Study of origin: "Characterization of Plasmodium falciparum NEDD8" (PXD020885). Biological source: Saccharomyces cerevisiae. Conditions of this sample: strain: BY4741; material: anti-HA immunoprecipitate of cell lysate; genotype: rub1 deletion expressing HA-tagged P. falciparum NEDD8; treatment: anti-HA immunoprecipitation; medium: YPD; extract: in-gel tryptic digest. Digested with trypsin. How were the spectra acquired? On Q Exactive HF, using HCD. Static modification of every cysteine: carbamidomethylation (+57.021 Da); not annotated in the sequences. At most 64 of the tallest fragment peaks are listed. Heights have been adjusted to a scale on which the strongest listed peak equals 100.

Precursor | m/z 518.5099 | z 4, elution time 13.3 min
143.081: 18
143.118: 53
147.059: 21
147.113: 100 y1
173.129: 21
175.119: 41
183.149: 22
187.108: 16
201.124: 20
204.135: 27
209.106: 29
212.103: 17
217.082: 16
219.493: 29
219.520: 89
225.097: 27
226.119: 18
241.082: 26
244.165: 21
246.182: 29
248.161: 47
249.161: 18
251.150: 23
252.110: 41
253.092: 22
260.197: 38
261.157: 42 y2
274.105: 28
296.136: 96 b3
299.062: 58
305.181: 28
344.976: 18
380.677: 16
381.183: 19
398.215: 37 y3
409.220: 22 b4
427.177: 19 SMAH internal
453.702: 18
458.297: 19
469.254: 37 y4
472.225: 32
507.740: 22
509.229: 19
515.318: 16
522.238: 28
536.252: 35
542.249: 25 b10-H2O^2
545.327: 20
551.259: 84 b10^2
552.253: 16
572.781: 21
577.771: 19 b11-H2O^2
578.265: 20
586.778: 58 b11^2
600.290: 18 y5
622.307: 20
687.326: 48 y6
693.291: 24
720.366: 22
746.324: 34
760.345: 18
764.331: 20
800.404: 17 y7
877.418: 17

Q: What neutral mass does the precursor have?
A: Multiplying (m/z − 1.00728) by 4 gives a neutral mass of 2070.010 Da.

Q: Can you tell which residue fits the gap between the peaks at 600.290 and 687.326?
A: Gap: 87.036 | Match: serine (S) | Residue mass: 87.032

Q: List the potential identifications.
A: TGHITTHHTDAVLSMAHNK, probability 99%

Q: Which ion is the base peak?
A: Peak m/z 147.113 -> y1: the last residue (K), charge 1+.

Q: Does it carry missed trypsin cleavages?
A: Count: 0.

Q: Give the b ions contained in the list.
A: b3, b4, b10 and b11.